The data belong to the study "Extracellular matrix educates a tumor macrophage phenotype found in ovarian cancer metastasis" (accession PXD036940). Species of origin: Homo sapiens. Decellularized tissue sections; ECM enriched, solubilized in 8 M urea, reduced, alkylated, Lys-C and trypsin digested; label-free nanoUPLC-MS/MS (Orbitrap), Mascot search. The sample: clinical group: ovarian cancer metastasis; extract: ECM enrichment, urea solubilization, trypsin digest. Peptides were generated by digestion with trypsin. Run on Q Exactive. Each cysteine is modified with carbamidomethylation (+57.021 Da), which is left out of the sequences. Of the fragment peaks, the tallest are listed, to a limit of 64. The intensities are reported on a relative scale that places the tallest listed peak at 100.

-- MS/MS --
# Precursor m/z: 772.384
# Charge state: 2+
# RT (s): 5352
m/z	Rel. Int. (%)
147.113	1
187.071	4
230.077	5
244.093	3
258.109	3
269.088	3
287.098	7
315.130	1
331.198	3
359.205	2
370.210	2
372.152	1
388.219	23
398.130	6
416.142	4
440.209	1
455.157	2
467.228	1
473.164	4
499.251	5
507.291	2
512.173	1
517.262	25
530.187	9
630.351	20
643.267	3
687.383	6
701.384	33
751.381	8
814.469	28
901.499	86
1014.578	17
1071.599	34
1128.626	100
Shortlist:
* [+43.0058]-DAGEGGLSLAIEGPSK	likely, 75%
* none of these	unlikely, 25%
Measured neutral mass: 1542.753 Da
Annotation: 147.113: y1 | 187.071: int. GE | 230.077: b2 | 244.093: int. GEG | 258.109: int. AGE | 269.088: b3-H2O | 287.098: b3 | 315.130: int. AGEG | 331.198: y3 | 370.210: y4-H2O | 388.219: y4 | 398.130: b4-H2O | 416.142: b4 | 455.157: b5-H2O | 473.164: b5 | 499.251: y5-H2O | 512.173: b6-H2O | 517.262: y5 | 530.187: b6 | 630.351: y6 | 643.267: b7 | 701.384: y7 | 814.469: y8 | 901.499: y9 | 1014.578: y10 | 1071.599: y11 | 1128.626: y12